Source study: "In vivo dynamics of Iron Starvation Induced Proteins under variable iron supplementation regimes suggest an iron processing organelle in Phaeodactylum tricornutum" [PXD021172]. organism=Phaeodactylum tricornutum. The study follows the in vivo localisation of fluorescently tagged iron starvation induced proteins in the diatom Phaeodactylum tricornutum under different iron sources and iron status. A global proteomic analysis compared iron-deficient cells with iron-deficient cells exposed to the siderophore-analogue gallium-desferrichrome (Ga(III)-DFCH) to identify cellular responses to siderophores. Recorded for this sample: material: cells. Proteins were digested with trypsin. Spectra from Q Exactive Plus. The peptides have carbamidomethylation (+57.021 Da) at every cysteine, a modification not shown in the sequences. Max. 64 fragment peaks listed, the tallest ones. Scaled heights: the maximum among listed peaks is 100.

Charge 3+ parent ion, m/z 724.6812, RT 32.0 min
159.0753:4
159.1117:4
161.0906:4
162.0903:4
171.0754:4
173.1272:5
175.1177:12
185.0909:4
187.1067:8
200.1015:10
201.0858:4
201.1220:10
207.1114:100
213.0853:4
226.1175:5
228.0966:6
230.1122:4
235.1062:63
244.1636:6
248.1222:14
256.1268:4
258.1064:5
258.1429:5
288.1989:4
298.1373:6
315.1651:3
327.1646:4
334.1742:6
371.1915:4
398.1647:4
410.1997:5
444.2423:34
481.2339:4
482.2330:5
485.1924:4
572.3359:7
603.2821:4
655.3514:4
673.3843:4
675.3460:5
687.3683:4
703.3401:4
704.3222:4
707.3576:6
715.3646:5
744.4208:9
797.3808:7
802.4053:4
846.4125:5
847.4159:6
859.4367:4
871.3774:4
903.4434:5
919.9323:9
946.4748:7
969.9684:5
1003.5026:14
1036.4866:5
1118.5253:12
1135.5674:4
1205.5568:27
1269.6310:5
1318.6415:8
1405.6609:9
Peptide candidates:
1) SFVSSASTSLSDGSDATKPAEK (firm, 99%)
PTMs: none
Formula: C90H146N24O38
Cleavages seen: 13 of 21
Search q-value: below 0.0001
Precursor neutral mass: 2171.022 Da
Order not fixed by the main ion series: S1-F2, S4-A6, S7-T8, S14-D15, P19-K22
Annotation: [(159.0753, "int SA"), (159.1117, "int VS-CO"), (173.1272, "int SL-CO"), (187.1067, "int VS"), (201.0858, "int AE"), (201.1220, "int SL"), (207.1114, "a(2)"), (235.1062, "b(2)"), (258.1429, "y(2)-H2O"), (298.1373, "int PAE"), (334.1742, "b(3)"), (444.2423, "y(4)"), (572.3359, "y(5)"), (603.2821, "y(12)++"), (673.3843, "y(6)"), (703.3401, "y(14)++"), (744.4208, "y(7)"), (797.3808, "y(16)++"), (919.9323, "y(19)++"), (946.4748, "y(9)"), (1003.5026, "y(10)"), (1036.4866, "b(11)-H2O"), (1118.5253, "y(11)"), (1205.5568, "y(12)"), (1318.6415, "y(13)"), (1405.6609, "y(14)")]